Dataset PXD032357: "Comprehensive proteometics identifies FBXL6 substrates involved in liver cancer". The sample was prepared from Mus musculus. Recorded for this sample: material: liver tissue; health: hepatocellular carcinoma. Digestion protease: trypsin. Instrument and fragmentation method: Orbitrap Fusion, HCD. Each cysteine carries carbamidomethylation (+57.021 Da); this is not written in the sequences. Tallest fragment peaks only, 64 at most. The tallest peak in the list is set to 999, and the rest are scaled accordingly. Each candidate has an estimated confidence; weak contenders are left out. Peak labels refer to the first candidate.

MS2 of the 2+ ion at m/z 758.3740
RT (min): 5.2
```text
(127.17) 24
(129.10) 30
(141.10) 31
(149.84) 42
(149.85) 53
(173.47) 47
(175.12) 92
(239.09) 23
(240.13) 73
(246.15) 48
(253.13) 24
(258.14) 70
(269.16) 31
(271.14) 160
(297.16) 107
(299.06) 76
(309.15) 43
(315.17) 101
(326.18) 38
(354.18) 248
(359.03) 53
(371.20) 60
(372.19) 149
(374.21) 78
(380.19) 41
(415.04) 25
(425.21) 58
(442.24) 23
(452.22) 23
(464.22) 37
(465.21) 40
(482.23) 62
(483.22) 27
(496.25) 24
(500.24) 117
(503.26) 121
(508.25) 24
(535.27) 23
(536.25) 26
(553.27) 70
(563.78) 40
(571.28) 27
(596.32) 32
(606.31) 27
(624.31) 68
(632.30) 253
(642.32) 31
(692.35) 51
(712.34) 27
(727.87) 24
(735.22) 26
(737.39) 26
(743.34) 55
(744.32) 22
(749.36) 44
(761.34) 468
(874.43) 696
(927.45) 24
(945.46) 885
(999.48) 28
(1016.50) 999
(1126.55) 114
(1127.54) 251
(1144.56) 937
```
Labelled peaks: 1016.50 is y9 | 1144.56 is y10 | 945.46 is y8 | 874.43 is y7 | 761.34 is y6 | 632.30 is y5 | 1127.54 is y10-NH3 | 354.18 is b2-H2O | 271.14 is internal QAA | 372.19 is b2 | 503.26 is y4 | 500.24 is b3 | 1126.55 is y10-H2O | 175.12 is y1 | 374.21 is y3 | 553.27 is b4-H2O | 624.31 is b5-H2O | 482.23 is b3-H2O | 371.20 is internal K(+114.04)Q | 743.34 is y6-H2O | 246.15 is y2 | 749.36 is p-H2O^2+ | 563.78 is y10-H2O^2+ | 464.22 is y8-H2O^2+ | 642.32 is b5 | 999.48 is y9-NH3 | 483.22 is b3-NH3 | 571.28 is b4 | 737.39 is b6-H2O | 927.45 is y8-H2O | 442.24 is internal K(+114.04)QA | 744.32 is y6-NH3
Call: EK(+114.04)QAALEEEQAR, probability 0.99
Modified residues: a diglycine remnant of ubiquitin on K2
Error: +0.6 ppm
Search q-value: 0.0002
Protein: Phosphatidylinositol-binding clathrin assembly protein (Picalm, Q7M6Y3)
Organism: Mus musculus
Stretches of unproven order: E1-K2